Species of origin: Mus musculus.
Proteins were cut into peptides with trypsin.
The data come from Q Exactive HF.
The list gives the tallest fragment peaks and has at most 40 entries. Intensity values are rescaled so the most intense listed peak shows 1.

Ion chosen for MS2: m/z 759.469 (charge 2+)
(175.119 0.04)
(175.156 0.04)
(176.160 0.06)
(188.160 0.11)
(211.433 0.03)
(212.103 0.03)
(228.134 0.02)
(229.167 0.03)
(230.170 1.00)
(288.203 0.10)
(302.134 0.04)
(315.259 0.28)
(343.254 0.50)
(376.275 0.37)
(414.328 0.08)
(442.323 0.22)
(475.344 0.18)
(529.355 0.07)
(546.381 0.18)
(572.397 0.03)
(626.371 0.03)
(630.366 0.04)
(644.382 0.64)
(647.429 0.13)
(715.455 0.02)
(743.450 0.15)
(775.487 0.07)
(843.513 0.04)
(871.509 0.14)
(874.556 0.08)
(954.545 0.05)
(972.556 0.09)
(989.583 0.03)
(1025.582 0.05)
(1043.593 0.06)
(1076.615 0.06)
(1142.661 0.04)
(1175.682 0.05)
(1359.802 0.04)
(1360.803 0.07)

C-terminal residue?
Lysine (K)

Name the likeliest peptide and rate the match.
[TMT6plex]-LVSDVQTAVK[TMT6plex]
Reliability: near certain

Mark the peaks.
228.134 internal VQ; 230.170 cleaved tag; 302.134 internal VSD; 315.259 a1; 343.254 b1; 376.275 y1; 414.328 a2; 442.323 b2; 475.344 y2; 529.355 b3; 546.381 y3; 626.371 b4-H2O; 644.382 b4; 647.429 y4; 715.455 a5; 743.450 b5; 775.487 y5; 843.513 a6; 871.509 b6; 874.556 y6; 954.545 b7-H2O; 972.556 b7; 989.583 y7; 1025.582 b8-H2O; 1043.593 b8; 1076.615 y8; 1142.661 b9; 1175.682 y9

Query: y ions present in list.
y1, y2, y3, y4, y5, y6, y7, y8 and y9.

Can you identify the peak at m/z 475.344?
The peak at m/z 475.344 is the ion y2, which here means the last 2 residues (VK), charge 1+.

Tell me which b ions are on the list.
b1, b2, b3, b4, b5, b6, b7, b8 and b9.

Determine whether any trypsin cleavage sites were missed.
No site was missed.